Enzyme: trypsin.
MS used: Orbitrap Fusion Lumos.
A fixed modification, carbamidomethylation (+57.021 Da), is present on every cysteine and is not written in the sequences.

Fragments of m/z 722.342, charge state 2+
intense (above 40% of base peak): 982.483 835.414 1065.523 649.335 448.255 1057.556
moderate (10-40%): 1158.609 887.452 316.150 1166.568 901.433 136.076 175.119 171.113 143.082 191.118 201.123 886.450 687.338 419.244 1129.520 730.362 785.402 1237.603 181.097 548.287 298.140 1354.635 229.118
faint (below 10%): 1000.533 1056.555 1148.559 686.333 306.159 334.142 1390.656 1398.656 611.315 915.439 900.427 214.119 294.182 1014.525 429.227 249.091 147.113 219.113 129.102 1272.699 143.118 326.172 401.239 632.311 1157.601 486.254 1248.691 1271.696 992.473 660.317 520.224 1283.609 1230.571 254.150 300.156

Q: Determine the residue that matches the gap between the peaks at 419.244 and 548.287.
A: Peak-to-peak difference 129.043; matches glutamate (E), residue mass 129.043.

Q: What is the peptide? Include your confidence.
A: AAATM[+15.9949]FWTELMR
Chance of being right: 0.99
Runners-up: none

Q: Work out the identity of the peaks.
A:
* 175.119 = y1
* 306.159 = y2
* 419.244 = y3
* 548.287 = y4
* 649.335 = y5
* 835.414 = y6
* 982.483 = y7
* 1129.520 = y8
* 1230.571 = y9
* 143.082 = b2
* 214.119 = b3
* 632.311 = y5-NH3
* 1065.523 = y8-CH4SO
* 1166.568 = y9-CH4SO
* 1237.603 = y10-CH4SO
* 1354.635 = y11-H2O